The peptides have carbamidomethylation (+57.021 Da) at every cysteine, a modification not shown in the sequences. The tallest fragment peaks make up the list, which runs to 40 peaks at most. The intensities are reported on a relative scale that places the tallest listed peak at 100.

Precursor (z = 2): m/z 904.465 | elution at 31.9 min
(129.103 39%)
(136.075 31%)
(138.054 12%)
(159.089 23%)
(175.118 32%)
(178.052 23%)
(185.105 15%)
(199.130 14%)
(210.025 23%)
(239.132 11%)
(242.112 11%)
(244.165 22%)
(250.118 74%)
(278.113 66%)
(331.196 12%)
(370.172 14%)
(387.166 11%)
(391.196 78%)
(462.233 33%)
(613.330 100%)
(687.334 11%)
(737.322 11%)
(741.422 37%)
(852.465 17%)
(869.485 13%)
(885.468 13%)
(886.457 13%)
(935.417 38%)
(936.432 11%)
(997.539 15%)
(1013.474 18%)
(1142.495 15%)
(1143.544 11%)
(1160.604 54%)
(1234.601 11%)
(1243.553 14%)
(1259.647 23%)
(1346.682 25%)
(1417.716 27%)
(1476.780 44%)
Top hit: NYLAWYQQKPGQSPK, 99%
PTMs: none
Theoretical neutral mass: 1806.9053 Da
Peak annotations: y6 = 613.330 | b3 = 391.196 | a2 = 250.118 | b2 = 278.113 | y10 = 1160.604 | y1-H2O = 129.103 | y7 = 741.422 | b4 = 462.233 | immonium Y = 136.075 | y12 = 1417.716 | y11 = 1346.682 | immonium W = 159.089 | y2 = 244.165 | y9 = 997.539 | internal PGQS = 370.172 | y8 = 869.485 | y3 = 331.196

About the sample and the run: Species: Mus musculus. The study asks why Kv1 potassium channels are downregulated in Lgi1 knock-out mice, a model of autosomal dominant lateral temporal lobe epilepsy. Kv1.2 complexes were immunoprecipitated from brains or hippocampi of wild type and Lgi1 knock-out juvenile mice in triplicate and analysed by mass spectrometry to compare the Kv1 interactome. Conditions of this sample: extract: anti-Kv1.2 immunoprecipitate (CHAPS-solubilised). The proteins had been digested by trypsin. Run on Q Exactive.